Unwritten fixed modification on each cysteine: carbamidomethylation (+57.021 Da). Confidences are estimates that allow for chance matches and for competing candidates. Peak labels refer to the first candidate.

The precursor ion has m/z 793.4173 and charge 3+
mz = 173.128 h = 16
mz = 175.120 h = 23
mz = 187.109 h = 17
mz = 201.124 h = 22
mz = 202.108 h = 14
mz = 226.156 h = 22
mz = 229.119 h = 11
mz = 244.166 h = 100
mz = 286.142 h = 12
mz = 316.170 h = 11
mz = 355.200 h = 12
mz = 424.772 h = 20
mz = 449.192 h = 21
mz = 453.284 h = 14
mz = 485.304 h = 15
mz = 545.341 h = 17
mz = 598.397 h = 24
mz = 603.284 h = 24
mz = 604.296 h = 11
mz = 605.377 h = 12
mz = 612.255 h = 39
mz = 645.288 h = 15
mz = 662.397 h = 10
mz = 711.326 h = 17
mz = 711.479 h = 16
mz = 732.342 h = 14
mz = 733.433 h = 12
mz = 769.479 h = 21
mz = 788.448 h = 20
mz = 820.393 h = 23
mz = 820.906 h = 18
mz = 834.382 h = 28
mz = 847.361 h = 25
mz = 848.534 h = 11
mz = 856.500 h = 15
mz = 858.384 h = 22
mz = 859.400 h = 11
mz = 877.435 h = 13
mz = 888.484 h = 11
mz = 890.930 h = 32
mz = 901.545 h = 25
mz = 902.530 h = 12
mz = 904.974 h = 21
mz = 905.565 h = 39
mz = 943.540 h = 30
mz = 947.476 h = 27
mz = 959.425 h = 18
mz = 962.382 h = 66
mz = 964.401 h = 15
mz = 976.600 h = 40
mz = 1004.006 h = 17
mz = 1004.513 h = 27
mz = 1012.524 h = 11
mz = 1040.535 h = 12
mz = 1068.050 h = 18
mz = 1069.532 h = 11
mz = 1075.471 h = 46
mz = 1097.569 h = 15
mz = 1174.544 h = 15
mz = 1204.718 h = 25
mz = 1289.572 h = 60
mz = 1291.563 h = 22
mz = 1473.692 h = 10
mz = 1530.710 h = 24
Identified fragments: internal SL-CO at 173.128 | internal SL at 201.124 | y2-H2O at 226.156 | internal LD at 229.119 | y2 at 244.166 | y3-NH3 at 355.200 | y7 2+ at 424.772 | y8 2+ at 453.284 | y4 at 485.304 | y10 2+ at 545.341 | y5 at 598.397 | b5 at 603.284 | b11 2+ at 645.288 | y6 at 711.479 | b6 at 732.342 | b15 2+ at 834.382 | b7 at 847.361 | y7 at 848.534 | y16 2+ at 888.484 | b16 2+ at 890.930 | y8 at 905.565 | b17 2+ at 947.476 | b8 at 962.382 | y9 at 976.600 | b18 2+ at 1004.006 | b18 2+ iso1 at 1004.513 | b19 2+ at 1068.050 | b9 at 1075.471 | b10 at 1174.544 | y11 at 1204.718 | b11 at 1289.572 | b13 at 1473.692 | b14 at 1530.710
First choice: MRSLDEN[+0.9840]DLVDIAGHILLQPK
Probability correct: 0.99
Mods: deamidation on N7; Monoisotopic mass: 2377.2311 Da; Mass error: -0.5 ppm; Intensity explained: 62%; Bond coverage: 15 of 20; Protein: Photosystem II extrinsic protein V (psbV, D1J771); Residues: 128-148; Protein's organism: Ectocarpus siliculosus

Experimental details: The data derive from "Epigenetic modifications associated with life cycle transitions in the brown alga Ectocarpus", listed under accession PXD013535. Organism: Ectocarpus siliculosus. The study surveys histone post-translational modifications in the brown alga Ectocarpus by mass spectrometry of gel-purified histones. It combines this census with ChIP-seq and RNA-seq of sporophyte and gametophyte generations to relate histone marks to generation-biased gene expression. The deposited runs are identification runs. The protease here was trypsin. Instrument used: Q Exactive HF-X. Fragmentation used: HCD.